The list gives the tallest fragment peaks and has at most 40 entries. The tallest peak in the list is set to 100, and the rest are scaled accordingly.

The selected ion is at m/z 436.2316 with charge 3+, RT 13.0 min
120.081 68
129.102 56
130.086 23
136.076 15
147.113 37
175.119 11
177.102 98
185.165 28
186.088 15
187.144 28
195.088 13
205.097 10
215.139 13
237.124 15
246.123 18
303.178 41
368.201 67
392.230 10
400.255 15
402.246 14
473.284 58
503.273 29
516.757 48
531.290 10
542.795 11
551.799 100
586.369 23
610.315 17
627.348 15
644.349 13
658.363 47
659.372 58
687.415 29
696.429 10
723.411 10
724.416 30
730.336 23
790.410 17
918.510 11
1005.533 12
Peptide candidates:
1. GFPSKKEEAWK (0.99)
Modified residues: none | Elemental formula: C61H91N15O17 | Monoisotopic mass: 1305.6717 Da | Bond coverage: 5 of 10 | Organism: Cellulophaga lytica | Precursor neutral mass: 1305.673 Da | Residues whose order the peaks leave open: G1-F2, K6-W10
Assigned peaks: {"imm(F)": 120.081, "y1-H2O": 129.102, "y1-NH3": 130.086, "y1": 147.113, "a2": 177.102, "b2": 205.097, "y9(3+)": 368.201, "y8(2+)": 503.273, "y9-H2O(2+)": 542.795, "y9(2+)": 551.799, "y6": 790.410, "y7": 918.510, "y8": 1005.533}
Probable co-eluting peptide: ANTLAQVR, 2+, precursor 436.75. Ions: y1 175.119, b2 186.088, y3 402.246, y4 473.284, y5 586.369, y6 687.415

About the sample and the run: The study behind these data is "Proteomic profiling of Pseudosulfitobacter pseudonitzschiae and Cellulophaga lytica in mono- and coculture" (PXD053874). The study covers Cellulophaga lytica and Pseudosulfitobacter pseudonitzschiae. Conditions of this sample: material: cells from agar colonies; medium: RMAR agar (1.2% agar). Enzyme: trypsin. Precursors were fragmented using HCD; instrument: Orbitrap Exploris 480.